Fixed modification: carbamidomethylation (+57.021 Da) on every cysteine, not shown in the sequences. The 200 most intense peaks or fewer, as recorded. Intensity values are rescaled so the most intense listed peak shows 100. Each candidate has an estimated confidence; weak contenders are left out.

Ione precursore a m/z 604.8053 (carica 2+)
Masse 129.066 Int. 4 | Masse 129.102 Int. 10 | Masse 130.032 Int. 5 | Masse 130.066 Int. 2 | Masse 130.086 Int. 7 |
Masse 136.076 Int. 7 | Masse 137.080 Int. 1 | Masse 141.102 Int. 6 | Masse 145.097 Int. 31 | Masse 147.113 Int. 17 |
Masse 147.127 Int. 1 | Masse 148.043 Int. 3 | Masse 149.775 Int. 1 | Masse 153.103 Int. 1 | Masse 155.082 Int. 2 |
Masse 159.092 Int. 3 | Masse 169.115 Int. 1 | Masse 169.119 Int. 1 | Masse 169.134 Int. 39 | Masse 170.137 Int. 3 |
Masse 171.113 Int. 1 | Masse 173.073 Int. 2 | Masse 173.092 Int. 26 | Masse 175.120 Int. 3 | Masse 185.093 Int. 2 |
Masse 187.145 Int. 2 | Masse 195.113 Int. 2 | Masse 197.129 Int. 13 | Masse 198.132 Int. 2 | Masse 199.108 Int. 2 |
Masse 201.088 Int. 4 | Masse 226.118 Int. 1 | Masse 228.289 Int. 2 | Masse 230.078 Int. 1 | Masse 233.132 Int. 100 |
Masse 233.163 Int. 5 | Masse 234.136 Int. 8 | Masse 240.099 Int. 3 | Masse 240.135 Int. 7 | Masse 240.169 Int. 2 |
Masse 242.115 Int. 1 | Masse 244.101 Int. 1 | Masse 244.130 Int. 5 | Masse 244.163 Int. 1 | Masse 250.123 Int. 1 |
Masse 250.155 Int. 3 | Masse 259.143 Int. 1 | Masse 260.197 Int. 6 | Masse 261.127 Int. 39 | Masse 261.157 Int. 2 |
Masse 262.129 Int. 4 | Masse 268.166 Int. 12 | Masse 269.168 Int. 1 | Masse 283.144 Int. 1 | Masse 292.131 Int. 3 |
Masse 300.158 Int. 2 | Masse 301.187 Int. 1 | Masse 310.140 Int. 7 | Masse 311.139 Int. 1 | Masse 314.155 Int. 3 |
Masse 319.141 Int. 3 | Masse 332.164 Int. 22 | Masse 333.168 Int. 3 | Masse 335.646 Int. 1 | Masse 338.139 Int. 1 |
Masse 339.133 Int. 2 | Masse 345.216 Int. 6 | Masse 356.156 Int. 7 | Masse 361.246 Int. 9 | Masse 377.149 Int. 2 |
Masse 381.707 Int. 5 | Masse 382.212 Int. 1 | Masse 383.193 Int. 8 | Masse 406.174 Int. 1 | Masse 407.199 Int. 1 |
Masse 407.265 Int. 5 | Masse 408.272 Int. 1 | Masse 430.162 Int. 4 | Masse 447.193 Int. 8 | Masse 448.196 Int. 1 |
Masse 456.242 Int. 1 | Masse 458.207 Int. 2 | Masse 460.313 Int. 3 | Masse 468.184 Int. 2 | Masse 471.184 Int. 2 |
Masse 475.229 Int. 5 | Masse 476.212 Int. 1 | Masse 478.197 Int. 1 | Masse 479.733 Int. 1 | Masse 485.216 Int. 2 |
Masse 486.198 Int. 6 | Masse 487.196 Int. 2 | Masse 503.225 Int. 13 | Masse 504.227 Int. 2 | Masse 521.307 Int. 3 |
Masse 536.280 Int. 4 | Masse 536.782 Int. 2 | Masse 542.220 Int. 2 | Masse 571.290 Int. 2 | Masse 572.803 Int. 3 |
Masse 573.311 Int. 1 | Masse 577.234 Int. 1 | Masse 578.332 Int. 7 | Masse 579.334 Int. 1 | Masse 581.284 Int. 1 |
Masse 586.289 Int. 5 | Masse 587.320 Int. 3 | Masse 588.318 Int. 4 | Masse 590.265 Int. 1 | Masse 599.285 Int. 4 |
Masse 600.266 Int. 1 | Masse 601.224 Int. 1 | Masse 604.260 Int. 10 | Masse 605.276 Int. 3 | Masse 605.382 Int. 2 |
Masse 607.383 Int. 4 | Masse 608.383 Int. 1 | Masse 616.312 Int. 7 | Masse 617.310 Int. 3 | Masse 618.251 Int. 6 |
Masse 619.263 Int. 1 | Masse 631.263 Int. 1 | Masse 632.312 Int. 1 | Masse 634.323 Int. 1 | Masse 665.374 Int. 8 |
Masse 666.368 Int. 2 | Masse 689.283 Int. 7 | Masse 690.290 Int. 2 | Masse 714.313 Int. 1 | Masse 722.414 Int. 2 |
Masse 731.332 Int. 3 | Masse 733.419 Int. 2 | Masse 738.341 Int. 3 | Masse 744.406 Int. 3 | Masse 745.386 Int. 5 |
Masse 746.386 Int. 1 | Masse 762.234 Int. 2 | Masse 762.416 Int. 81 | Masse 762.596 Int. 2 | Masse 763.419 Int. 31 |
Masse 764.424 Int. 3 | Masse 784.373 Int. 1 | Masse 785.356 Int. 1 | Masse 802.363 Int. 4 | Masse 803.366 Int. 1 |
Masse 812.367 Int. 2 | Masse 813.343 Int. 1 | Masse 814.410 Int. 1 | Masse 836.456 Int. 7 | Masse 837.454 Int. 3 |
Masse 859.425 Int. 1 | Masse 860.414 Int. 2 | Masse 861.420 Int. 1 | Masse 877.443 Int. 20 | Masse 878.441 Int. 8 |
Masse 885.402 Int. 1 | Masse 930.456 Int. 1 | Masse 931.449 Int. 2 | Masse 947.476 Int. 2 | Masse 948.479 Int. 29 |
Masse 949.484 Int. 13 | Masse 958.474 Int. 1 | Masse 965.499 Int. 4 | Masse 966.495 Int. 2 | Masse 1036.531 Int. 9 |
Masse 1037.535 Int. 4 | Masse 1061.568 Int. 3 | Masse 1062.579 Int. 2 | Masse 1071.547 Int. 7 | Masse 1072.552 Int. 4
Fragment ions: [(129.102, "y1-H2O"), (130.086, "y1-NH3"), (147.113, "y1"), (185.093, "int PS"), (197.129, "b2-CH4SO"), (198.132, "b2-CH4SO isotope"), (233.132, "a2"), (234.136, "a2 isotope"), (242.115, "int PSG"), (260.197, "y2"), (261.127, "b2"), (262.129, "b2 isotope"), (268.166, "b3-CH4SO"), (269.168, "b3-CH4SO isotope"), (300.158, "int LAD"), (314.155, "b3-H2O"), (319.141, "int GNF"), (332.164, "b3"), (333.168, "b3 isotope"), (356.156, "int PSGN"), (381.707, "y7++"), (382.212, "y7++ isotope"), (383.193, "b4-CH4SO"), (406.174, "int SGNF"), (407.265, "y3"), (408.272, "y3 isotope"), (447.193, "b4"), (448.196, "b4 isotope"), (503.225, "int PSGNF"), (504.227, "int PSGNF isotope"), (521.307, "y4"), (572.803, "prec-CH4SO++"), (578.332, "y5"), (579.334, "y5 isotope"), (616.312, "int PSGNFI"), (617.310, "int PSGNFI isotope"), (665.374, "y6"), (738.341, "b8-CH4SO"), (744.406, "y7-H2O"), (745.386, "y7-NH3"), (746.386, "y7-NH3 isotope"), (762.416, "y7"), (763.419, "y7 isotope"), (764.424, "y7 2nd isotope"), (859.425, "y8-H2O"), (860.414, "y8-NH3"), (861.420, "y8-NH3 isotope"), (877.443, "y8"), (878.441, "y8 isotope"), (930.456, "y9-H2O"), (931.449, "y9-NH3"), (948.479, "y9"), (949.484, "y9 isotope"), (1061.568, "y10"), (1062.579, "y10 isotope")]
Best candidate: M[+15.9949]LADPSGNFIK [firm]
Monoisotopic mass: 1207.5907 Da | Share of listed intensity explained: 58% | Source protein: Peroxiredoxin-5 (732921, Q1HQ45) | Residues: 127-137 | Precursor neutral mass: 1207.596 Da
Probable co-eluting peptide: TAAENDFVTLK [z=2] - b2 173.092, b3 244.130, y3 361.246, y4 460.313, y5 607.383, y6 722.414, y7 836.456, y8 965.499, y9 1036.531

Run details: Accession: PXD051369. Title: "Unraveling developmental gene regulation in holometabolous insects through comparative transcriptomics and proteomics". Biological source: Bombyx mori. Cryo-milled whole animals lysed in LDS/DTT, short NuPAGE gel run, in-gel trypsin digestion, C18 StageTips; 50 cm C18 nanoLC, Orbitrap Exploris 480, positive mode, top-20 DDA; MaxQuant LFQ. Recorded for this sample: material: whole animal; time: egg, freshly laid (white); stage: egg. Peptides were generated by digestion with trypsin. Fragmentation: HCD; instrument: Orbitrap Exploris 480.